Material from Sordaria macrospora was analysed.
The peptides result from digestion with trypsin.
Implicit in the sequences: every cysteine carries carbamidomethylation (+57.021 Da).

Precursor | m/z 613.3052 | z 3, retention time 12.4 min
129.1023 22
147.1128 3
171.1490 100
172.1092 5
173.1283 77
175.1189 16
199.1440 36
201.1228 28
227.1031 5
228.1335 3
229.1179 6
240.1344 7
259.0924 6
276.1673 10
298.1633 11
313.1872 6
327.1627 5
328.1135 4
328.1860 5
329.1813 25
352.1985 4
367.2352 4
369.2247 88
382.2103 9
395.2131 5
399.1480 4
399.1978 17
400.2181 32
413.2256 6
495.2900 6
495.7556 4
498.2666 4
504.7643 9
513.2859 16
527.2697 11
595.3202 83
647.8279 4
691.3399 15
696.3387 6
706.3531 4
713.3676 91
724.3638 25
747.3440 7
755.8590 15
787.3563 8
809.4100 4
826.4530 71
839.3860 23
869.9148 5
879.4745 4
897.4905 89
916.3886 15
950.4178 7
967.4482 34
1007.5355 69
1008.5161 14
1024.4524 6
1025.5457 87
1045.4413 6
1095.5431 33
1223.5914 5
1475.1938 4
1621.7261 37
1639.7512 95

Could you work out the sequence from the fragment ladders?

Precursor m/z 613.3052, charge 3+, neutral mass 1836.894 Da.

y series, read from the C-terminus, beginning at water plus a proton (19.018):
y1 175.1189: +156.1011 = R
y3 369.2247: +194.1058 = a mass that would fit P + P
y4 498.2666: +129.0419 = E
y5 595.3202: +97.0536 = P
y6 724.3638: +129.0436 = E
y7 839.3860: +115.0222 = D
y8 967.4482: +128.0622 = Q
y9 1095.5431: +128.0949 = K
y10 1223.5914: +128.0483 = Q
y ion 1639.7512: +416.1598 = an open gap
Step from the last y ion to MH+: 198.15 = a mass that would fit V + V

b series read N-terminus first; origin at a proton (1.007):
b2 199.1440: +198.1367 = a mass that would fit V + V
b3 328.1860: +129.0420 = E

Between the cleavages of b 328.1860 and y 1223.5914, by the precursor mass: 287.13 = a gap, perhaps M + R, or T + W

Together the steps give [198.1367]E[287.13]QKQDEPE[194.1058]R, with each open stretch written as its mass.

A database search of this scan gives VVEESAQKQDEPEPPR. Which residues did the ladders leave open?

VV accounts for the 198.1367 gap (calc. 198.137).
ESA accounts for the 287.13 gap (calc. 287.112).
PP accounts for the 194.1058 gap (calc. 194.106).
The peptide's calculated mass is 1836.885 Da.

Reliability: 0.99
Assigned peaks: 171.15 = a2, 175.12 = y1, 199.14 = b2, 227.10 = int. EP, 229.12 = int. VE, 259.09 = int. EE, 298.16 = y5(2+), 328.19 = b3, 352.20 = y3-NH3, 369.22 = y3, 498.27 = y4, 595.32 = y5, 647.83 = y11(2+), 691.34 = y12(2+), 706.35 = y6-H2O, 724.36 = y6, 747.34 = y13-NH3(2+), 755.86 = y13(2+), 839.39 = y7, 869.91 = y15(2+), 950.42 = y8-NH3, 967.45 = y8, 1095.54 = y9, 1223.59 = y10, 1639.75 = y14
Likely also present: TVQALVSNHTR, charge 2, m/z 613.34; its peaks: 201.12 = b2, 276.17 = y2, 329.18 = b3, 400.22 = b4, 413.23 = y3, 527.27 = y4, 713.37 = y6, 826.45 = y7, 897.49 = y8, 1025.55 = y9